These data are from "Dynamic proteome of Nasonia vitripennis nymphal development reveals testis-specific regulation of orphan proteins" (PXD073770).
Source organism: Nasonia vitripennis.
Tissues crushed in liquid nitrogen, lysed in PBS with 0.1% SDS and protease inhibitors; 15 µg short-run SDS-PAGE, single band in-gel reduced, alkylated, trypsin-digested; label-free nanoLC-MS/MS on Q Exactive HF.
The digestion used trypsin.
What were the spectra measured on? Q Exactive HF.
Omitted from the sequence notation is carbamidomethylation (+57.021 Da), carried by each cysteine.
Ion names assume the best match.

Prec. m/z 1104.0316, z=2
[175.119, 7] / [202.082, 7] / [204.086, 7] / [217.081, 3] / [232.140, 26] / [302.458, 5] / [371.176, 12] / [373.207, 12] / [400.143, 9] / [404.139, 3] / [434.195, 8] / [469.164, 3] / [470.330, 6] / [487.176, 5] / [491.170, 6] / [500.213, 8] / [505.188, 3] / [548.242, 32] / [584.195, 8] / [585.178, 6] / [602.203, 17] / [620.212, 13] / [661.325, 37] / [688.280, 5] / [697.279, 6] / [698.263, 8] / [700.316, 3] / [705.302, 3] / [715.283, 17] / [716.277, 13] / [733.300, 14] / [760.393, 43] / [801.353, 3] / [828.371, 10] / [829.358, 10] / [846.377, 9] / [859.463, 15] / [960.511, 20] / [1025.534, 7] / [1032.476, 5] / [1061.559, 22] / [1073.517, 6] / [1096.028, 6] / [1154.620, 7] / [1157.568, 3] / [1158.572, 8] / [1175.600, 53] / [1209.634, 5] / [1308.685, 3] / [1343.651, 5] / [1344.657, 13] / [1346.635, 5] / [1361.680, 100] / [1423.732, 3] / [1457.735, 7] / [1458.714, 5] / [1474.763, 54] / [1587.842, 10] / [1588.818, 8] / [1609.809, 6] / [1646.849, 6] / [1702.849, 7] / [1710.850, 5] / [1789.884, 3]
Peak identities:
* 175.119 = y1
* 232.140 = y2
* 434.195 = y4
* 548.242 = y5
* 661.325 = y6
* 760.393 = y7
* 859.463 = y8
* 960.511 = y9
* 1061.559 = y10
* 1175.600 = y11
* 1361.680 = y12
* 1474.763 = y13
* 1587.842 = y14
* 217.081 = b2
* 505.188 = b5
* 620.212 = b6
* 733.300 = b7
* 846.377 = b8
* 1158.572 = y11-NH3
* 1344.657 = y12-NH3
* 1457.735 = y13-NH3
* 400.143 = b4-H2O
* 487.176 = b5-H2O
* 602.203 = b6-H2O
* 715.283 = b7-H2O
* 716.277 = b7-NH3
* 828.371 = b8-H2O
* 829.358 = b8-NH3
* 705.302 = a7
* 202.082 = int(SN)
* 404.139 = int(SNSD)
Potential peptides:
* ESSNSDIIWNTTVVINSDGR	0.99
Mods: none; Formula: C92H147N27O36; Calculated mass: 2206.0502 Da; Error: -0.7 ppm; Explained intensity: 76%; Cleavages seen: 15 of 19; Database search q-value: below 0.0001; Protein match: Beta-ureidopropionase (100113520, A0A7M7G525); Location: 164-183; Neutral mass: 2206.049 Da